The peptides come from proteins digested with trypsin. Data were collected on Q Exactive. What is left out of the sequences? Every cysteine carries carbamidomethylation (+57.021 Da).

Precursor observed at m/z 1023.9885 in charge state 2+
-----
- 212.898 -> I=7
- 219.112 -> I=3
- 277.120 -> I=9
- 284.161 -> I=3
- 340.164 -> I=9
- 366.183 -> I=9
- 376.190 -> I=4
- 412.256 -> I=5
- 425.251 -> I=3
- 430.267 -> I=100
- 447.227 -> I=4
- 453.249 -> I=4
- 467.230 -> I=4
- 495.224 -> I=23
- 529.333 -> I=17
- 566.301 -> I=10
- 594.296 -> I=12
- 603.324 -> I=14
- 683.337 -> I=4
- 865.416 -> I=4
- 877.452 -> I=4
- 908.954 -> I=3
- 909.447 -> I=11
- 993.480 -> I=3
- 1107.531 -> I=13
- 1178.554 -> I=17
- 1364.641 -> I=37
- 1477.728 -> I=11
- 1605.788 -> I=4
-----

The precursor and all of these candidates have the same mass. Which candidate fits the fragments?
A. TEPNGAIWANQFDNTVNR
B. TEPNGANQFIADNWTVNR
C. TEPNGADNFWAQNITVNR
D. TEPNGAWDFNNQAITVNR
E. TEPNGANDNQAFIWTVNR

(A)
Matched ions (b and y): 10 for A, 3 for B, 3 for C, 3 for D and 3 for E.

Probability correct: 0.99
Fragment matches: PNGA internal (340.16), PNGAI internal (453.25), y5 (603.32), b7 (683.34), y7 (865.42), y16(2+) (908.95), y8 (993.48), y9 (1107.53), y10 (1178.55), y11 (1364.64), y12 (1477.73), y14 (1605.79)